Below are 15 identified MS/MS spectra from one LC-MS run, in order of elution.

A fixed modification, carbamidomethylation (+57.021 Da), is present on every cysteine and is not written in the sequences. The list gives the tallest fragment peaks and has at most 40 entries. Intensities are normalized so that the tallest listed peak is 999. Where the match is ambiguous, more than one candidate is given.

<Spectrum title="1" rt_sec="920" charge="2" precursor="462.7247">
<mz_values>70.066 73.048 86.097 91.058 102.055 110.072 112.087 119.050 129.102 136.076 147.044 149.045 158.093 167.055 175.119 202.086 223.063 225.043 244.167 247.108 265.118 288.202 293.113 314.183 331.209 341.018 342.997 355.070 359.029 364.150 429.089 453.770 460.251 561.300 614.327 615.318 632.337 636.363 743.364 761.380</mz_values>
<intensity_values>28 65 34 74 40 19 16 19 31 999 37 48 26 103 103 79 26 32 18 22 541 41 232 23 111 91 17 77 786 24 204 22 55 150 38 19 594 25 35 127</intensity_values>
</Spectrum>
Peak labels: 175.12 (y1); 331.21 (y3); 460.25 (y4); 561.30 (y5); 632.34 (y6); 761.38 (y7); 293.11 (b2); 364.15 (b3); 158.09 (y1-17); 314.18 (y3-17); 614.33 (y6-18); 743.36 (y7-18); 265.12 (a2); 102.06 (Imm-E); 112.09 (Imm-R-17); 136.08 (Imm-Y)
Call: YEATEGVR - 99%
Precursor neutral mass: 923.435 Da

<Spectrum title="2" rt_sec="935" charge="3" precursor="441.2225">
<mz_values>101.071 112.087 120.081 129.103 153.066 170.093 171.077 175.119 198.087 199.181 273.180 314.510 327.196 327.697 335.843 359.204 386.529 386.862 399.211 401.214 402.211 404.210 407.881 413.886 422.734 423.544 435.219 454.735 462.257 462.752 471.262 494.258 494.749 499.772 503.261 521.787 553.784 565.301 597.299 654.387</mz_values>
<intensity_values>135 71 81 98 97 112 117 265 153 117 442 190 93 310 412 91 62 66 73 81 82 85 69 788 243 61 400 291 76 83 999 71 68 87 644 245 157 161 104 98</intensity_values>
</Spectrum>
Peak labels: 175.12 (y1); 273.18 (y4^2+); 404.21 (y6^2+); 454.74 (y7^2+); 503.26 (y8^2+); 335.84 (y8^3+); 553.78 (y9^2+); 597.30 (y10^2+); 422.73 (y7-64^2+); 471.26 (y8-64^2+); 494.26 (y8-18^2+); 494.75 (y8-17^2+); 521.79 (y9-64^2+); 565.30 (y10-64^2+); 198.09 (b2-18); 101.07 (a1); 435.22 (prec-18^3+); 112.09 (Imm-R-17)
Call: QSTPTM[+15.9949]DLTRR - 99%
Precursor neutral mass: 1320.646 Da

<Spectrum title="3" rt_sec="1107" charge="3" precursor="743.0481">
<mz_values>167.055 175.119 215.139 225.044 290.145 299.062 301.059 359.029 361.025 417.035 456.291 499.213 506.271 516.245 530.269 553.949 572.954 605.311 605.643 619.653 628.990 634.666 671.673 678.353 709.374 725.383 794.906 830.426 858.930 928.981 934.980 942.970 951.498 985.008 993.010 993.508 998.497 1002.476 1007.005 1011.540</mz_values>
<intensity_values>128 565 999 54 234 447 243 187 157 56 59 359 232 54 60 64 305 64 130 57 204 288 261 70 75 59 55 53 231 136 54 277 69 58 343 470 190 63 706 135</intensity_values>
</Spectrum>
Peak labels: 215.14 (y2); 1011.54 (b9); 506.27 (b9^2+); 709.37 (b13^2+); 794.91 (b15^2+); 830.43 (b16^2+); 858.93 (b17^2+); 942.97 (b19^2+); 1007.01 (b20^2+); 516.25 (y11-17^2+); 993.51 (b9-18); 998.50 (b20-17^2+)
Call: LRRPSTANDAPTHNGAGPAQPV - 90%
Precursor neutral mass: 2226.122 Da

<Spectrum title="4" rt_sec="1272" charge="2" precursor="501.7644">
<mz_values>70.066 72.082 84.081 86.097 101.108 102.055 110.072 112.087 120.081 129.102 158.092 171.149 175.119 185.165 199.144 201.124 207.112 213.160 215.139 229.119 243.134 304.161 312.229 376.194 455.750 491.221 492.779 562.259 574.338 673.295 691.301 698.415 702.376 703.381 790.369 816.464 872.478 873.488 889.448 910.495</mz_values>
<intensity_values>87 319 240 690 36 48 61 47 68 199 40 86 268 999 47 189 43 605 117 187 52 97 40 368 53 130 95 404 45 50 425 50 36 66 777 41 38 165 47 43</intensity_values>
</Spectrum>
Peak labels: 175.12 (y1); 376.19 (y4); 491.22 (y5); 562.26 (y6); 691.30 (y7); 790.37 (y8); 213.16 (b2); 312.23 (b3); 158.09 (y1-17); 673.30 (y7-18); 185.17 (a2); 171.15 (internal-VV-28); 199.14 (internal-VV); 201.12 (internal-VE-28); 229.12 (internal-VE); 72.08 (Imm-V); 86.10 (Imm-L/I); 102.06 (Imm-E); 112.09 (Imm-R-17)
Call: LVVEADGGSR - 99%
Precursor neutral mass: 1001.514 Da

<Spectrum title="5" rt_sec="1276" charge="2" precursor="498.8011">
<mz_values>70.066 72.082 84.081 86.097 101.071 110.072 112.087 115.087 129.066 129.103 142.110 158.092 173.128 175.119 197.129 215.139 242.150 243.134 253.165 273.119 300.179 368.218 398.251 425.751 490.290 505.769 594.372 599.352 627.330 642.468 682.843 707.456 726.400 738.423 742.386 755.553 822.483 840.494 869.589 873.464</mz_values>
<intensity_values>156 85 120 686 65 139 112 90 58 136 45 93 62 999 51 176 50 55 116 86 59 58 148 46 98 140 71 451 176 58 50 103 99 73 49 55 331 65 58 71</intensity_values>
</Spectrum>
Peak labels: 175.12 (y1); 599.35 (y5); 300.18 (y5^2+); 129.07 (b2); 242.15 (b3); 398.25 (b4); 594.37 (b6); 707.46 (b7); 822.48 (b8); 158.09 (y1-17); 273.12 (y2-17); 738.42 (y6-17); 101.07 (a2); 490.29 (prec-17^2+); 197.13 (internal-PV); 70.07 (Imm-P); 72.08 (Imm-V); 86.10 (Imm-L/I); 112.09 (Imm-R-17)
Call: GAIRPVIDR - 99%
Precursor neutral mass: 995.588 Da

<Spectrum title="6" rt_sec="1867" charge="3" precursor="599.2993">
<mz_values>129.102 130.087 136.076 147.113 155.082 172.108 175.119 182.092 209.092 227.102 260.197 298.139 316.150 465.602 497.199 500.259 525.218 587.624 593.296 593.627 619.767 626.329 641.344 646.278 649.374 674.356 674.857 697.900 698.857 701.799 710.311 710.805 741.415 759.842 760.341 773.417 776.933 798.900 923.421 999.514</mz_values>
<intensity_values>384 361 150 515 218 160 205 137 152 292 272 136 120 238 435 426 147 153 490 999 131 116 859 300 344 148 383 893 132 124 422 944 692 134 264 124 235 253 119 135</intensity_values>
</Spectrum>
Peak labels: 147.11 (y1); 260.20 (y2); 641.34 (y10^2+); 698.86 (y11^2+); 798.90 (y13^2+); 129.10 (y1-18); 130.09 (y1-17); 182.09 (b2-18); 497.20 (b5-18); 525.22 (b9-17^2+); 646.28 (b11-17^2+); 710.31 (b12-18^2+); 710.81 (b12-17^2+); 759.84 (b13-18^2+); 760.34 (b13-17^2+); 172.11 (a2); 593.30 (prec-18^3+); 593.63 (prec-17^3+)
Call: QAAEDHREEIEEVLK - 90%
Precursor neutral mass: 1794.876 Da

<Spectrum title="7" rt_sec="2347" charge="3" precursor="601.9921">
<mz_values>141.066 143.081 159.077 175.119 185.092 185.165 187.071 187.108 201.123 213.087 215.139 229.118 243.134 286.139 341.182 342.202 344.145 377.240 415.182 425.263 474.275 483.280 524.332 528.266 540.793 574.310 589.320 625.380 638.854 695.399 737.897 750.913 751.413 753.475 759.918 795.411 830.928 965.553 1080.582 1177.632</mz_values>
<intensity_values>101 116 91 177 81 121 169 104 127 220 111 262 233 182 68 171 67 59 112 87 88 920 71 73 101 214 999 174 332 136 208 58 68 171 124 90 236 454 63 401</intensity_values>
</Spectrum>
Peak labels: 175.12 (y1); 425.26 (y3); 524.33 (y4); 625.38 (y5); 753.48 (y6); 377.24 (y6^2+); 965.55 (y8); 483.28 (y8^2+); 1080.58 (y9); 540.79 (y9^2+); 1177.63 (y10); 589.32 (y10^2+); 638.85 (y11^2+); 695.40 (y12^2+); 759.92 (y13^2+); 187.07 (b2); 286.14 (b3); 415.18 (b4); 528.27 (b5); 474.28 (y8-18^2+); 750.91 (y13-18^2+); 737.90 (b14-18^2+); 159.08 (a2); 185.09 (internal-PD-28); 201.12 (internal-TV); 213.09 (internal-PD); 215.14 (internal-EL-28); 229.12 (internal-VE); 243.13 (internal-EL); 341.18 (internal-PDK); 342.20 (internal-VEL); 344.15 (internal-DVE); 751.41 (y13-18^2+ iso1)
Call: ADVELVPDPDKTVLHR - 99%
Precursor neutral mass: 1802.954 Da

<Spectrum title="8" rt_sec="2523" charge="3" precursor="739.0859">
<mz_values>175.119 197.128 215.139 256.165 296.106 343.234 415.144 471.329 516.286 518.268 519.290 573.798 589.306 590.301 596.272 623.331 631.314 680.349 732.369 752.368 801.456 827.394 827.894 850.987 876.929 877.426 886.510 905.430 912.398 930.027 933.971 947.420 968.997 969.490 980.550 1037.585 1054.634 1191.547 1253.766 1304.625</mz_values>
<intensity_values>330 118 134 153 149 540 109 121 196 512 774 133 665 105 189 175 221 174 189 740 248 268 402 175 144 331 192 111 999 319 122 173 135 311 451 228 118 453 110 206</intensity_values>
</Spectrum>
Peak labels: 343.23 (y3); 471.33 (y4); 1054.63 (y9); 1253.77 (y11); 801.46 (y14^2+); 850.99 (y15^2+); 886.51 (y16^2+); 930.03 (y17^2+); 980.55 (y18^2+); 256.17 (b3); 1037.59 (y9-17)
Call: AALTSAVNAYAKDQNLLKPVK - 90%
Precursor neutral mass: 2214.236 Da
Further peaks fit a co-eluting peptide: FPHLQGPPSDDICYATQNR (3+), giving 175.12 (y1); 518.27 (y4); 589.31 (y5); 623.33 (b5); 680.35 (b6); 752.37 (y6); 912.40 (y7); 1191.55 (b11); 1304.63 (b12)

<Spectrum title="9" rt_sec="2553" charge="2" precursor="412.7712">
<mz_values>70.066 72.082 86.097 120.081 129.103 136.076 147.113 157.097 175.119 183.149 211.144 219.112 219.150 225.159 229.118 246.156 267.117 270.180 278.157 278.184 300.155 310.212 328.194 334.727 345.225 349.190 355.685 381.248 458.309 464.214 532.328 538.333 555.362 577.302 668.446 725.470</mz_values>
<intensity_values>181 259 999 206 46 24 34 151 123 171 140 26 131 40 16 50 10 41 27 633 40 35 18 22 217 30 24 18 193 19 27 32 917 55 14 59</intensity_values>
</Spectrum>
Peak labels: 175.12 (y1); 246.16 (y2); 345.23 (y3); 458.31 (y4); 555.36 (y5); 278.18 (y5^2+); 668.45 (y6); 334.73 (y6^2+); 725.47 (y7); 157.10 (b2); 270.18 (b3); 328.19 (y3-17); 538.33 (y5-17); 129.10 (a2); 183.15 (internal-LP-28); 211.14 (internal-LP); 310.21 (internal-PLV); 381.25 (internal-GLPL); 70.07 (Imm-P); 72.08 (Imm-V); 86.10 (Imm-L/I)
Call: VGLPLVAR - 99%
Precursor neutral mass: 823.528 Da

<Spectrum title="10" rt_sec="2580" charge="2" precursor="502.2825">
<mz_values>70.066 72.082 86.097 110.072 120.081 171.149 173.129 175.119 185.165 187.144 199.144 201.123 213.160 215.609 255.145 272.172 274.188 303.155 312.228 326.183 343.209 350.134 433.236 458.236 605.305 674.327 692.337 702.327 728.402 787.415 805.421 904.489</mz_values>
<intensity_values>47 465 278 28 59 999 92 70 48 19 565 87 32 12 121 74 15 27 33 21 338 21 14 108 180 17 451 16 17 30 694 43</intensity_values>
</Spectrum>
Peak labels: 175.12 (y1); 272.17 (y2); 343.21 (y3); 458.24 (y4); 605.31 (y5); 303.16 (y5^2+); 692.34 (y6); 805.42 (y7); 904.49 (y8); 199.14 (b2); 312.23 (b3); 255.15 (y2-17); 326.18 (y3-17); 674.33 (y6-18); 787.42 (y7-18); 171.15 (a2); 173.13 (internal-LS-28); 185.17 (internal-VL-28); 201.12 (internal-LS); 213.16 (internal-VL); 350.13 (internal-SFD); 70.07 (Imm-P); 72.08 (Imm-V); 86.10 (Imm-L/I); 120.08 (Imm-F)
Call: VVLSFDAPR - 99%
Precursor neutral mass: 1002.550 Da

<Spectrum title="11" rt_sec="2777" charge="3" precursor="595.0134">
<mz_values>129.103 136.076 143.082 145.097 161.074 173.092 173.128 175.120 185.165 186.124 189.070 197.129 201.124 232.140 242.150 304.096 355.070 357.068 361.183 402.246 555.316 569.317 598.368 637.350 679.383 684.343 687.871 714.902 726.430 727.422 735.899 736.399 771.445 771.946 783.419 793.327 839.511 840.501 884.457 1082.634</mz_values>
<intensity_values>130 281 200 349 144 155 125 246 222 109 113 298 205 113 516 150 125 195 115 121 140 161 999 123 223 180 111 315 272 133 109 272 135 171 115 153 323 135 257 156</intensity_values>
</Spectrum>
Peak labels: 175.12 (y1); 402.25 (y3); 598.37 (y5); 726.43 (y6); 839.51 (y7); 1082.63 (y9); 679.38 (y11^2+); 714.90 (y12^2+); 771.45 (y13^2+); 143.08 (b2); 242.15 (b3); 197.13 (internal-PV); 771.95 (y13^2+ iso1)
Call: AAVIAFQDKLQPVINR - 99%
Precursor neutral mass: 1782.018 Da

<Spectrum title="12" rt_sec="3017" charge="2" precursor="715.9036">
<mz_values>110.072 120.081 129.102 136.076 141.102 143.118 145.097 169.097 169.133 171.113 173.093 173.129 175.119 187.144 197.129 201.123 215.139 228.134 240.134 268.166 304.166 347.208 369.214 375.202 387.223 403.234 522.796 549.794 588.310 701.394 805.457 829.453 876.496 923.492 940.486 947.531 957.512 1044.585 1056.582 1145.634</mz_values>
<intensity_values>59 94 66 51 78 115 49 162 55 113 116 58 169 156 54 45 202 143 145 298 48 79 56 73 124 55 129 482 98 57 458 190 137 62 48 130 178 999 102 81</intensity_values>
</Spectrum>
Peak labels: 175.12 (y1); 805.46 (y7); 403.23 (y7^2+); 876.50 (y8); 947.53 (y9); 1044.59 (y10); 522.80 (y10^2+); 1145.63 (y11); 173.09 (b2); 387.22 (b4); 268.17 (b3-18); 369.21 (b4-18); 145.10 (a2); 141.10 (internal-PA-28); 169.10 (internal-PA); 187.14 (internal-TL-28); 197.13 (internal-TL-18); 215.14 (internal-TL); 240.13 (internal-PAA); 120.08 (Imm-F)
Call: ATLTPAAPTATLFR - 99%
Precursor neutral mass: 1429.793 Da
Further peaks fit a co-eluting peptide: AVGFVQGAIGEAVGR (2+), giving 171.11 (b2); 228.13 (b3); 375.20 (b4); 588.31 (y6); 701.39 (y7); 829.45 (y9); 957.51 (y10); 1056.58 (y11)

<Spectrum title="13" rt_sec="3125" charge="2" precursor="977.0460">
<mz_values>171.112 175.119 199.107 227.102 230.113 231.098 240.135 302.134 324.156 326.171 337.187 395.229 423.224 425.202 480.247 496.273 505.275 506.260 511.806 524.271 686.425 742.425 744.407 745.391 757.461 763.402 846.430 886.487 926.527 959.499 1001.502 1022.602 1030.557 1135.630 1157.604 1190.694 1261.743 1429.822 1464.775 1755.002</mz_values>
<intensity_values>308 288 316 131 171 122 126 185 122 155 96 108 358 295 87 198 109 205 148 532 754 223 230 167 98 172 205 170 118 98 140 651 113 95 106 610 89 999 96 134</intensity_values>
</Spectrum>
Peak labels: 686.43 (y6); 757.46 (y7); 1022.60 (y10); 511.81 (y10^2+); 1190.69 (y12); 1261.74 (y13); 1429.82 (y15); 1755.00 (y18); 926.53 (y19^2+); 199.11 (b2); 425.20 (b4); 524.27 (b5); 763.40 (b8); 506.26 (b5-18); 745.39 (b8-18); 171.11 (a2); 227.10 (internal-PE); 240.14 (internal-PAA); 324.16 (internal-PPE); 326.17 (internal-PEV); 337.19 (internal-PAAP); 423.22 (internal-PPEV); 505.28 (internal-PAAPAP)
Call: TPPEVPAAPAPPAAPPVFVK - 90%
Precursor neutral mass: 1952.077 Da

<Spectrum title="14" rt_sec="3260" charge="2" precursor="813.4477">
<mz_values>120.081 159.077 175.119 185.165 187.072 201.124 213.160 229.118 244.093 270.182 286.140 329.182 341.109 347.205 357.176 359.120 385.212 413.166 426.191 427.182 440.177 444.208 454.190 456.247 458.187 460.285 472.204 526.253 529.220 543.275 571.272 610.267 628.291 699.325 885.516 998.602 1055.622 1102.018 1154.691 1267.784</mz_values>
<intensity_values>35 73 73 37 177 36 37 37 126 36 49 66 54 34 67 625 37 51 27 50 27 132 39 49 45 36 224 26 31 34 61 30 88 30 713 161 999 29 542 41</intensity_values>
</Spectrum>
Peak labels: 175.12 (y1); 347.21 (y3); 460.29 (y4); 885.52 (y9); 998.60 (y10); 1055.62 (y11); 1154.69 (y12); 1267.78 (y13); 187.07 (b2); 244.09 (b3); 359.12 (b4); 472.20 (b5); 571.27 (b6); 628.29 (b7); 341.11 (b4-18); 454.19 (b5-18); 159.08 (a2); 444.21 (a5); 543.28 (a6); 185.17 (internal-IV-28); 201.12 (internal-DI-28); 213.16 (internal-IV); 229.12 (internal-DI); 270.18 (internal-IVG); 286.14 (internal-GDI); 357.18 (internal-AGDI)
Call: DAGDIVGIAPTGVIATR - 99%
Precursor neutral mass: 1624.881 Da

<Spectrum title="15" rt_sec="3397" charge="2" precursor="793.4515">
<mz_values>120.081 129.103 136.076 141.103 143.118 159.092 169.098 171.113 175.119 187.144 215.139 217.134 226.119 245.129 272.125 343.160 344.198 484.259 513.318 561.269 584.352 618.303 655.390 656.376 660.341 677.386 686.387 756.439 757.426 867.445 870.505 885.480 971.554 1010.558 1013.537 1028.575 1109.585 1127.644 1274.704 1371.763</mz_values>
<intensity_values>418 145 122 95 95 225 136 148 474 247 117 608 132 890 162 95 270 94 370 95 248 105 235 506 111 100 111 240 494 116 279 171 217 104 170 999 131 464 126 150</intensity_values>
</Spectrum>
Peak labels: 175.12 (y1); 656.38 (y6); 757.43 (y7); 870.51 (y8); 971.55 (y9); 1028.58 (y10); 1127.64 (y11); 1274.70 (y12); 1371.76 (y13); 686.39 (y13^2+); 215.14 (b2); 1010.56 (y10-18); 677.39 (y13-18^2+); 187.14 (a2); 141.10 (internal-PA-28); 169.10 (internal-PA); 217.13 (internal-PF-28); 245.13 (internal-PF); 344.20 (internal-PFV); 120.08 (Imm-F)
Call: TLPFVGTLTPAAIER - 99%
Precursor neutral mass: 1584.888 Da

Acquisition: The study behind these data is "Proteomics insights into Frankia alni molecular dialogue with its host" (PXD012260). The sample material stems from Frankia alni ACN14a. Peptides were generated by digestion with trypsin. Source instrument: Q Exactive.